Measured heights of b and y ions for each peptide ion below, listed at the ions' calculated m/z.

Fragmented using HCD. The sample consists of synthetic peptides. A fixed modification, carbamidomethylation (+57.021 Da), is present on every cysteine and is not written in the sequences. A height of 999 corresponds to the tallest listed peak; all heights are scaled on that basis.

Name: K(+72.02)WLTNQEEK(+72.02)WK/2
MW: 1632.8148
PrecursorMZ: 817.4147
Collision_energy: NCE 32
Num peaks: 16
147.113 558 y1
333.192 440 y2
387.203 671 b2
500.287 202 b3
533.308 218 y3
551.264 22 b8++
624.317 82 y9++
662.351 251 y4
744.362 42 b10++
791.393 206 y5
919.452 45 y6
1033.495 306 y7
1101.521 33 b8
1134.543 809 y8
1247.627 999 y9
1433.706 169 y10

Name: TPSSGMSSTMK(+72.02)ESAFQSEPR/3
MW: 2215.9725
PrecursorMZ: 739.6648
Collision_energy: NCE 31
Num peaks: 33
175.119 249 y1
199.108 101 b2
272.172 999 y2
286.140 36 b3
373.172 65 b4
382.190 65 y6++
401.214 143 y3
430.193 32 b5
461.225 75 y8++
488.246 485 y4
525.746 2 y9++
561.234 93 b6
584.255 150 b11++
616.305 503 y5
625.804 63 y10++
648.266 104 b7
648.776 3 b12++
692.292 87 b13++
727.811 2 b14++
735.298 28 b8
763.373 655 y6
785.364 22 y13++
801.345 37 b15++
834.410 311 y7
836.345 146 b9
894.401 16 y15++
921.442 771 y8
967.386 183 b10
1050.485 388 y9
1167.502 46 b11
1250.601 128 y10
1383.577 4 b13
1454.614 14 b14

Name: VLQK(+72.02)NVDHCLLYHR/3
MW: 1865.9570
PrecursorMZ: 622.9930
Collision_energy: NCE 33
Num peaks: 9
175.119 999 y1
213.160 452 b2
312.178 239 y2
341.218 186 b3
475.241 574 y3
583.785 86 b9++
588.325 397 y4
606.801 201 y9++
701.409 429 y5

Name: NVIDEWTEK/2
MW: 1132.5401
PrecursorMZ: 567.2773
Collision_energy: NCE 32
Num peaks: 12
147.113 143 y1
214.119 626 b2
276.155 91 y2
327.203 70 b3
377.203 215 y3
442.230 7 b4
510.256 45 y8++
563.282 93 y4
692.325 238 y5
807.352 482 y6
920.436 999 y7
987.442 3 b8

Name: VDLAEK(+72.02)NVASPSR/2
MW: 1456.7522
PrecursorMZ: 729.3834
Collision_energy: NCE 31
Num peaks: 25
175.119 121 y1
215.103 240 b2
262.151 46 y2
328.187 299 b3
359.204 504 y3
399.224 106 b4
446.236 520 y4
465.754 14 y8++
517.273 599 y5
528.266 74 b5
530.275 13 y9++
565.794 22 y10++
616.341 187 y6
622.336 47 y11++
642.328 13 b12++
728.383 89 b6
730.384 999 y7
930.500 385 y8
941.494 63 b8
1012.531 12 b9
1059.543 520 y9
1099.563 11 b10
1130.580 347 y10
1243.664 56 y11
1358.691 25 y12

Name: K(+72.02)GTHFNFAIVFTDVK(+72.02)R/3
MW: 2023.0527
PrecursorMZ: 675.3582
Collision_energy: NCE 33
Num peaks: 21
175.119 290 y1
258.145 60 b2
375.235 60 y2
379.185 185 b6++
452.719 314 b7++
474.303 305 y3
488.238 185 b8++
496.251 48 b4
589.330 315 y4
643.320 61 b5
690.378 657 y5
691.377 278 y11++
757.363 185 b6
833.441 322 y13++
837.446 999 y6
904.431 291 b7
936.515 568 y7
975.468 705 b8
1049.599 144 y8
1088.552 370 b9
1187.621 71 b10

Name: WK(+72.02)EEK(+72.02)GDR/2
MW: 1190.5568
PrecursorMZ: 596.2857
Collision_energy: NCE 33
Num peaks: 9
175.119 381 y1
347.167 166 y3
387.203 87 b2
503.246 36 y7++
516.245 30 b3
547.283 160 y4
676.326 251 y5
805.369 999 y6
1005.485 582 y7

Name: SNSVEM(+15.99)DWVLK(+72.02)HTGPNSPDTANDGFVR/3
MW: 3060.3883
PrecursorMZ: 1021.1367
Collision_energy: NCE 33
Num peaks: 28
175.119 340 y1
202.082 672 b2
289.114 469 b3
388.183 47 b4
478.277 999 y4
517.225 45 b5
546.259 85 y10++
593.304 103 y5
707.347 184 y6
778.384 189 y7
842.887 265 y16++
879.432 550 y8
942.945 178 y17++
994.459 148 y9
999.487 339 y18++
1049.022 122 y19++
1091.512 756 y10
1142.061 178 y20++
1178.544 261 y11
1199.575 129 y21++
1292.566 107 b23++
1292.587 107 y12
1337.614 122 y23++
1389.639 439 y13
1430.664 66 y25++
1446.661 535 y14
1547.708 412 y15
1684.767 278 y16

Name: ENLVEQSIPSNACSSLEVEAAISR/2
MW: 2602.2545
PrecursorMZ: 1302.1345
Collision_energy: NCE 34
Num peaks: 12
175.119 119 y1
244.093 179 b2
262.151 79 y2
357.177 257 b3
375.235 57 y3
456.245 64 b4
517.309 124 y5
585.288 78 b5
646.352 73 y6
745.420 70 y7
1161.611 77 y11
1690.807 999 y16

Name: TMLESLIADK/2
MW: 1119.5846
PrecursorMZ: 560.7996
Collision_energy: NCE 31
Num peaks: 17
147.113 167 y1
233.095 813 b2
262.140 154 y2
333.177 354 y3
346.180 78 b3
444.755 26 y8++
446.261 199 y4
475.222 33 b4
510.276 11 y9++
559.345 69 y5
562.254 12 b5
646.377 380 y6
775.420 526 y7
859.459 4 b8
888.504 999 y8
974.486 3 b9
1019.544 48 y9

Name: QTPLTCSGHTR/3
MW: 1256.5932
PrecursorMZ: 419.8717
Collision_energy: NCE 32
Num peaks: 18
175.119 999 y1
207.116 270 y3++
230.114 100 b2
276.167 248 y2
279.143 55 y5++
359.158 230 y6++
409.682 460 y7++
413.226 179 y3
440.250 31 b4
466.224 217 y8++
470.247 255 y4
514.751 613 y9++
541.298 104 b5
557.279 340 y5
717.310 375 y6
788.361 22 b7
818.357 584 y7
931.441 225 y8

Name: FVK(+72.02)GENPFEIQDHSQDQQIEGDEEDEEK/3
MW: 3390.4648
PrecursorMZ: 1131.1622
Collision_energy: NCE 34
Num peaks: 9
147.113 259 y1
247.144 222 b2
405.198 255 y3
447.260 803 b3
520.225 406 y4
778.310 583 y6
950.359 999 y8
1079.401 719 y9
1100.501 340 b18++

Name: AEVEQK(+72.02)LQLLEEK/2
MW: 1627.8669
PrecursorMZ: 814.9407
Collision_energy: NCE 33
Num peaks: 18
147.113 254 y1
201.087 999 b2
276.155 243 y2
300.155 346 b3
405.198 266 y3
429.198 104 b4
518.282 349 y4
557.257 34 b5
631.366 277 y5
757.373 123 b6
759.425 388 y6
870.457 36 b7
872.509 640 y7
998.515 44 b8
1072.625 430 y8
1200.683 251 y9
1329.726 342 y10
1428.794 101 y11